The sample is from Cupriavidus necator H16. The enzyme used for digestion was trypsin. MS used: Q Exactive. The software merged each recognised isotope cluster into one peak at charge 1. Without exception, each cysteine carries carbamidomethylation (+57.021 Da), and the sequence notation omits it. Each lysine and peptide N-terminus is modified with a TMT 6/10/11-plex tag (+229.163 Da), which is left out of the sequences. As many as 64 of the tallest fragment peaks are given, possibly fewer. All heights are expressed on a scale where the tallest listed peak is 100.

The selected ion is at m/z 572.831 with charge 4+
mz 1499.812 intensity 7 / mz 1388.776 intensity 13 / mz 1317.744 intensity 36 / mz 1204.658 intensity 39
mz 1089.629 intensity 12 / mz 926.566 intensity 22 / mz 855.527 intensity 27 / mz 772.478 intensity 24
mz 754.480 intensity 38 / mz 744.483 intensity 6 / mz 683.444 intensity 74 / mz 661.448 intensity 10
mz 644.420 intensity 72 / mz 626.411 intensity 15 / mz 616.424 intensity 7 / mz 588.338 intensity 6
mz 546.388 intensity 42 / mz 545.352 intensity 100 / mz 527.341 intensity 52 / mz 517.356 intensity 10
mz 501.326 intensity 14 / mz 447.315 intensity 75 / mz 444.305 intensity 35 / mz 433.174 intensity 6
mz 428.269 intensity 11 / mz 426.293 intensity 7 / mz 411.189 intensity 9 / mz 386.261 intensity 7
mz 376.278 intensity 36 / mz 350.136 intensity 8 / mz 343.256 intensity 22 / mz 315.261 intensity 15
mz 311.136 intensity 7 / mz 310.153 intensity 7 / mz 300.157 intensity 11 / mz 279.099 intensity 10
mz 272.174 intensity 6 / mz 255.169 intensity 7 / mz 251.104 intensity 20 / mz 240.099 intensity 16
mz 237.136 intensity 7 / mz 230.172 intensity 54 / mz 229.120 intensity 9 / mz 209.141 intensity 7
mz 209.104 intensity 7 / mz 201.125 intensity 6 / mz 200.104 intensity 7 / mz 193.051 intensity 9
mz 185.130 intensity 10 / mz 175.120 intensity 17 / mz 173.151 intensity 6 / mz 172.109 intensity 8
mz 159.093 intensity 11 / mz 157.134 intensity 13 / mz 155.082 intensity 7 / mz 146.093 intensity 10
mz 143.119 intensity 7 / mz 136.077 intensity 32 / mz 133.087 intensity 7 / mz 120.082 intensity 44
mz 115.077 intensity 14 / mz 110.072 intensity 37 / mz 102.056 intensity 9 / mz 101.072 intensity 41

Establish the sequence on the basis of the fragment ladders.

Charge 4+ and m/z 572.831 put the neutral mass of the precursor at 2287.295 Da.

Reading from the C-terminal end, the y series starts at water plus a proton (19.018):
y2 447.315: +428.297 = a gap that fits A + K(+229.16) (order open)
y3 546.388: +99.073 = V
y4 683.444: +137.056 = H
y5 754.480: +71.036 = A
y6 855.527: +101.047 = T
y7 926.566: +71.039 = A
y8 1089.629: +163.063 = Y
y9 1204.658: +115.029 = D
y10 1317.744: +113.086 = L/I
y11 1388.776: +71.032 = A
The last y ion falls 899.53 short of MH+, which corresponds to a gap, left open

We read the b series from the N-terminus, starting from a proton (1.007):
b1 343.256: +342.249 = L/I with the terminal +229.16
b2 444.305: +101.049 = T
b3 545.352: +101.047 = T
b4 644.420: +99.068 = V
b5 772.478: +128.058 = Q

From b 772.478, y 1388.776 and the neutral mass: 128.06 = Q

Partial sequence: LTTVQQALDYATAHV{428.297}. L stands for leucine or isoleucine, which have the same mass.

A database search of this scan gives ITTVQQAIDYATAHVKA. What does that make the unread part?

K(+229.16)A accounts for the 428.297 gap (calc. 428.295).
Total: 2287.294 Da calculated, 2287.295 Da from the precursor.

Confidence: near certain
Assignments:
| m/z | ion |
|---|---|
| 447.315 | y2 +KA |
| 546.388 | y3 +V |
| 683.444 | y4 +H |
| 754.480 | y5 +A |
| 855.527 | y6 +T |
| 428.269 | y6^2+ |
| 926.566 | y7 +A |
| 1089.629 | y8 +Y |
| 1204.658 | y9 +D |
| 1317.744 | y10 +I |
| 1388.776 | y11 +A |
| 343.256 | b1 +I |
| 444.305 | b2 +T |
| 545.352 | b3 +T |
| 644.420 | b4 +V |
| 772.478 | b5 +Q |
| 1499.812 | y12-17 |
| 426.293 | b2-18 |
| 527.341 | b3-18 |
| 626.411 | b4-18 |
| 315.261 | a1 |
| 517.356 | a3 |
| 616.424 | a4 |
| 744.483 | a5 |
| 157.134 | internal-AI-28 |
| 172.109 | internal-QA-28 |
| 185.130 | internal-AI |
| 200.104 | internal-QA |
| 201.125 | internal-TV |
| 209.104 | internal-AH |
| 209.141 | internal-HV-28 |
| 229.120 | internal-ID |
| 237.136 | internal-HV |
| 251.104 | internal-DY-28 |
| 279.099 | internal-DY |
| 300.157 | internal-AID |
| 310.153 | internal-TAH |
| 350.136 | internal-DYA |
| 101.072 | Imm-Q |
| 110.072 | Imm-H |
| 136.077 | Imm-Y |
| 230.172 | cleaved tag |